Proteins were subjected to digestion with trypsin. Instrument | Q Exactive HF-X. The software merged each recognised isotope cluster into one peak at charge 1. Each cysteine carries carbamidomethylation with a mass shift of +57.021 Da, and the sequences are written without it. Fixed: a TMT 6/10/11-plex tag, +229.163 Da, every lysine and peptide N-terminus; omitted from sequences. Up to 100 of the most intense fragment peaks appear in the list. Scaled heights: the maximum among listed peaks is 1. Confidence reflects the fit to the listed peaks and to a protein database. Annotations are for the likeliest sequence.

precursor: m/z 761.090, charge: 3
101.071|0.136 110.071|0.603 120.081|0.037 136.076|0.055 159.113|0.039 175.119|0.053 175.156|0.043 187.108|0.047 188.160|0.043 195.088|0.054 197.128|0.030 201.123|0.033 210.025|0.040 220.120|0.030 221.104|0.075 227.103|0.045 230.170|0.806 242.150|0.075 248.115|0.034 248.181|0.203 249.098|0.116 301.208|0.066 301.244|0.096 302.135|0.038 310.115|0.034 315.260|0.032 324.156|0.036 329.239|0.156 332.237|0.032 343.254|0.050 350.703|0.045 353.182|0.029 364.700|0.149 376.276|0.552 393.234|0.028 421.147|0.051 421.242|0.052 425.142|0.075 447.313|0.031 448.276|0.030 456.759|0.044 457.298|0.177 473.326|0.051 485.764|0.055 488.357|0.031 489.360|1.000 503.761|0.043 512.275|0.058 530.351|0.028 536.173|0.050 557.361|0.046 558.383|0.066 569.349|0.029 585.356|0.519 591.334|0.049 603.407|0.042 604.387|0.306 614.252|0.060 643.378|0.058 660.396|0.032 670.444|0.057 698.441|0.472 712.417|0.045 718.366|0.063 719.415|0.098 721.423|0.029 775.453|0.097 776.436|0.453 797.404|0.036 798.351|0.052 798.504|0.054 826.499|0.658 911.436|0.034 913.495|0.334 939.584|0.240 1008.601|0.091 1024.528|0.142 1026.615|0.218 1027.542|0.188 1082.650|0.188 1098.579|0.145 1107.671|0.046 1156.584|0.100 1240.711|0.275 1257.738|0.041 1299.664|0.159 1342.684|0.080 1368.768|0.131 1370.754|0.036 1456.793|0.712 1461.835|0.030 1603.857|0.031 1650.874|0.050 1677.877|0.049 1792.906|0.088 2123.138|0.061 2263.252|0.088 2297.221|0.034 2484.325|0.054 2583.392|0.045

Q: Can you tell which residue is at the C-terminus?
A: Lysine [K].

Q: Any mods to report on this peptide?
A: Yes, list deamidation on N14.

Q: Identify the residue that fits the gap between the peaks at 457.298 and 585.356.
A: The gap is 128.058, which matches glutamine (Q), residue mass 128.059.

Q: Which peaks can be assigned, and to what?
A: 376.28 is y1 +K; 489.36 is y2 +L; 604.39 is y3 +N(deam); 719.42 is y4 +D; 776.44 is y5 +G; 913.50 is y6 +H; 1156.58 is y8 +DQ; 1342.68 is y10 +SV; 329.24 is b1 +V; 457.30 is b2 +Q; 585.36 is b3 +Q; 698.44 is b4 +L; 826.50 is b5 +Q; 939.58 is b6 +I; 1026.62 is b7 +S; 1240.71 is b9 +VD; 1368.77 is b10 +Q; 1677.88 is b13 +HGD; 1792.91 is b14 +N(deam); 1024.53 is y7-NH3; 512.28 is y7-H2O++; 1008.60 is b7-H2O; 1107.67 is b8-H2O; 301.24 is a1; 557.36 is a3; 670.44 is a4; 798.50 is a5; 159.11 is internal-SV-CO; 187.11 is internal-SV; 195.09 is internal-HG; 201.12 is internal-IS; 242.15 is internal-QL; 302.14 is internal-SVD; 310.12 is internal-HGD; 425.14 is internal-HGDN(deam); 101.07 is imm Q; 110.07 is imm H; 230.17 is tag ion

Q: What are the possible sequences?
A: VQQLQISVDQHGDN(deam)LK
Chance of being right: 0.99
Also possible: none in contention